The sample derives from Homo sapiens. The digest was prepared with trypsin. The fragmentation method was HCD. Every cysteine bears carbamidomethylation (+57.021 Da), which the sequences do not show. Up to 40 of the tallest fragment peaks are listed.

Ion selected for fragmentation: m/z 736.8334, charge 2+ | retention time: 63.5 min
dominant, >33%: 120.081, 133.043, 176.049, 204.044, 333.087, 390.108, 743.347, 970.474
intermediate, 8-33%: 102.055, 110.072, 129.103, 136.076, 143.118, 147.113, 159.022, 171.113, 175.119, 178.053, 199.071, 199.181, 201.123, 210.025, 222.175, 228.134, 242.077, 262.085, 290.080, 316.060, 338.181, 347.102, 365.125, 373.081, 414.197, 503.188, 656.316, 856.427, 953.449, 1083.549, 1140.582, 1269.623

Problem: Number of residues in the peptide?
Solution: Its length is 12 residues.

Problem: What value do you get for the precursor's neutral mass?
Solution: Neutral mass = 2 × (m/z − 1.00728) = 1471.652 Da.

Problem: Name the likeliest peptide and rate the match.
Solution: [+43.0058]-CEGINISGNFYR (0.99)

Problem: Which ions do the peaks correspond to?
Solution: {"970.474": "y8", "204.044": "b1", "743.347": "y6", "390.108": "b3", "120.081": "immonium F", "133.043": "immonium C(cam)", "176.049": "a1", "333.087": "b2", "175.119": "y1", "1140.582": "y10", "856.427": "y7", "1269.623": "y11", "656.316": "y5", "136.076": "immonium Y", "102.055": "immonium E", "338.181": "y2", "953.449": "y8-NH3", "228.134": "int IN", "171.113": "int GI", "1083.549": "y9", "143.118": "int GI-CO", "201.123": "int IS", "503.188": "b4", "414.197": "int EGIN"}

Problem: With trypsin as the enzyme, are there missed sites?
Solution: None present.

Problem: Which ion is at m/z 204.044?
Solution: For m/z 204.044, the assignment is b1: the first residue (C), charge 1+.

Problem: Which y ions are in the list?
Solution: y1, y2, y5, y6, y7, y8, y9, y10 and y11.